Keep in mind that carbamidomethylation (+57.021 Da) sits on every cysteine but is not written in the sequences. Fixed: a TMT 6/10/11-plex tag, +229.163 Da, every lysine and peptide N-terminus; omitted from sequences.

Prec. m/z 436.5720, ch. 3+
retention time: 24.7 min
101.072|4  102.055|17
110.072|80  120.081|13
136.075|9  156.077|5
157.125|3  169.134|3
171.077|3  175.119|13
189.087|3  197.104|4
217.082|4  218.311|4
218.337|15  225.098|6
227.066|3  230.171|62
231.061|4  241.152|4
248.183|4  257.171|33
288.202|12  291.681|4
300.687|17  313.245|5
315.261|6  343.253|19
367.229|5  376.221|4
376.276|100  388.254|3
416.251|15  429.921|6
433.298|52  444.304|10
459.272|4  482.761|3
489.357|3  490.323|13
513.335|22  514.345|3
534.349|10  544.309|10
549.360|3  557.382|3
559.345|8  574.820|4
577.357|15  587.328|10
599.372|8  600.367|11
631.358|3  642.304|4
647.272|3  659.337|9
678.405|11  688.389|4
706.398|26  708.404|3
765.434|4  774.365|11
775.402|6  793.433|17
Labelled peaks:
y1	376.276
whole tag	230.171
y2	433.298
b1	416.251
b4	774.365
b2	544.309
y3	534.349
b3	659.337
immonium Q	101.072
b3-NH3	642.304
y4-H2O	631.358
a1	388.254
Call: WQDDTGK
Probability correct: 99%
Mods: only the fixed ones
Chemical formula: C52[13C]8H92N12[15N]2O18
Error: +1.4 ppm
Cleavages seen: 6 of 6
Neutral mass: 1306.694 Da

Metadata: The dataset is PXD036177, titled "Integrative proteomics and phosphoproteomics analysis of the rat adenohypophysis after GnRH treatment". Sample organism: Rattus norvegicus. Sample conditions: material: adenohypophysis; multiplexed conditions: negative control and GnRH (gonadorelin) treated. The protein sample was treated with trypsin for digestion. Spectra were acquired by HCD fragmentation; the instrument was Q Exactive HF.